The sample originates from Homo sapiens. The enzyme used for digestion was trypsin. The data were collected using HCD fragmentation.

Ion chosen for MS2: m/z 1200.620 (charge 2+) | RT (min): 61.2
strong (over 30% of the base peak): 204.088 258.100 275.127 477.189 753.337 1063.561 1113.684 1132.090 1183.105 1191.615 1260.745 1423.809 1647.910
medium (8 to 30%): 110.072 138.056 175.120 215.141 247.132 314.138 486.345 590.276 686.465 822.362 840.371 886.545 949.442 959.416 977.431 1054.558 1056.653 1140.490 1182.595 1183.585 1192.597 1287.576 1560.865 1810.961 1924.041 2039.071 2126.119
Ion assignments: Imm-H at 110.072 | y1 at 175.120 | a2 at 247.132 | b2 at 275.127 | b4 at 477.189 | y4 at 486.345 | b5 at 590.276 | y6 at 686.465 | b6 at 753.337 | b7-H2O at 822.362 | b7 at 840.371 | y8 at 886.545 | a8 at 949.442 | b8-H2O at 959.416 | b8 at 977.431 | y19-H2O++ at 1054.558 | y10 at 1056.653 | y19++ at 1063.561 | y11 at 1113.684 | y20++ at 1132.090 | b9 at 1140.490 | prec-H2O++ at 1191.615 | y12 at 1260.745 | b10 at 1287.576 | y13 at 1423.809 | y14 at 1560.865 | y15 at 1647.910 | y16 at 1810.961 | y17 at 1924.041 | y18 at 2039.071 | y19 at 2126.119
ID: HHSDLYSHYFGGLAETVLVVR
Confidence: high
Close rivals: none close
Modified residues: none | Formula: C110H162N30O31 | Calculated mass: 2399.2022 Da | Matched intensity: 81% | Source protein: Amine oxidase [copper-containing] 3 (AOC3, Q16853) | Taxon: Homo sapiens | Order taken from the database: G12-L13, A14-E15, T16-V17, L18-V20